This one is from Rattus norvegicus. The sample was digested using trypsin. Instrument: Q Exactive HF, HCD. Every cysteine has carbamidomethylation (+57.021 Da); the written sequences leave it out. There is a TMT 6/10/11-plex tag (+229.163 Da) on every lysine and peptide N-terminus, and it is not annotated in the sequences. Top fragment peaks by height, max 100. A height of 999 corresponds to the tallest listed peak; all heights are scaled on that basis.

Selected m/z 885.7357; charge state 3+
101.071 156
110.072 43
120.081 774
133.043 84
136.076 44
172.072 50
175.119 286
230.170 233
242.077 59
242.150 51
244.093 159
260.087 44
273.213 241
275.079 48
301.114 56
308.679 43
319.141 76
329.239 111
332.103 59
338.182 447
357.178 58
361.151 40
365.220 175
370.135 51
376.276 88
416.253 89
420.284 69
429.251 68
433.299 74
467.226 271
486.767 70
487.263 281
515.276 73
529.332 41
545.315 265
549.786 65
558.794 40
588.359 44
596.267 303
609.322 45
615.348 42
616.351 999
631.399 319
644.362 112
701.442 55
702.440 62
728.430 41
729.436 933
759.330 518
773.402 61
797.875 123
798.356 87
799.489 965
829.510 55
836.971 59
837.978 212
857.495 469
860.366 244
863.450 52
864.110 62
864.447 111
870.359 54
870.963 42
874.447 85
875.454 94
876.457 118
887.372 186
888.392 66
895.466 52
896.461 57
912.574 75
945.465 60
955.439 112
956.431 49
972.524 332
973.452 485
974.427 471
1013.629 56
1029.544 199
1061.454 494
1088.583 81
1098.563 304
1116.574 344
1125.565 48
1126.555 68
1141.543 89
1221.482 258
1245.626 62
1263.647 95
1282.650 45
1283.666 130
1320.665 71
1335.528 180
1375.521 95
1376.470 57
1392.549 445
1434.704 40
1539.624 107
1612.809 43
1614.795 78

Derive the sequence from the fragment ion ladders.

The neutral mass of the precursor (m/z 885.7357, 3+) is 2654.185 Da.

Here is the y series, read from the C-terminus and starting from water plus a proton (19.018):
y1 175.119: +156.101 = R
y2 338.182: +163.063 = Y
y3 467.226: +129.044 = E
y4 596.267: +129.041 = E
y5 759.330: +163.063 = Y
y7 974.427: +215.097 = possibly N + T, or Q + S
y8 1061.454: +87.027 = S
y9 1221.482: +160.028 = C(+57.02)
y10 1335.528: +114.046 = N
y11 1392.549: +57.021 = G
y12 1539.624: +147.075 = F
From the last y ion to the intact peptide (MH+): 1115.57 = a gap (residues unknown)

Reading from the N-terminal end, the b series starts at a proton (1.007):
b1 329.239: +328.232 = V with the terminal +229.16
b3 545.315: +216.076 = possibly D + T, or E + S
b4 616.351: +71.036 = A
b5 729.436: +113.085 = L/I
b6 857.495: +128.059 = Q
b7 972.524: +115.029 = D
b8 1029.544: +57.020 = G
b9 1116.574: +87.030 = S
b10 1263.647: +147.073 = F
b11 1320.665: +57.018 = G
b12 1434.704: +114.039 = N

The steps fix V[216.076 Da]ALQDGSFGNCS[215.097 Da]YEEYR, where a mass stands for residues that they leave open. Each L may be isoleucine.

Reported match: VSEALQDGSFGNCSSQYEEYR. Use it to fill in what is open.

216.076 = SE (calculated 216.075)
215.097 = SQ (calculated 215.091)
Total: 2654.176 Da calculated, 2654.185 Da from the precursor.

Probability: 99%
Assigned peaks:
616.35 b4
729.44 b5
120.08 immonium F
759.33 y5
1061.45 y8
974.43 y7
857.50 b6
338.18 y2
1392.55 y11
1116.57 b9
972.52 b7
1098.56 b9-H2O
596.27 y4
175.12 y1
467.23 y3
545.32 b3
1221.48 y9
230.17 tag ion
1029.54 b8
1335.53 y10
244.09 internal QD
101.07 immonium Q
329.24 b1
1539.62 y12
1263.65 b10
1375.52 y11-NH3
133.04 immonium C(cam)
1088.58 a9
319.14 internal FGN
1320.67 b11
1245.63 b10-H2O
332.10 internal GNC
242.08 internal DGS-H2O
357.18 internal LQD
301.11 internal QDG
701.44 a5
870.36 y6-NH3
242.15 internal LQ
172.07 internal GN
275.08 internal NC
588.36 a4
136.08 immonium Y
260.09 internal DGS
1434.70 b12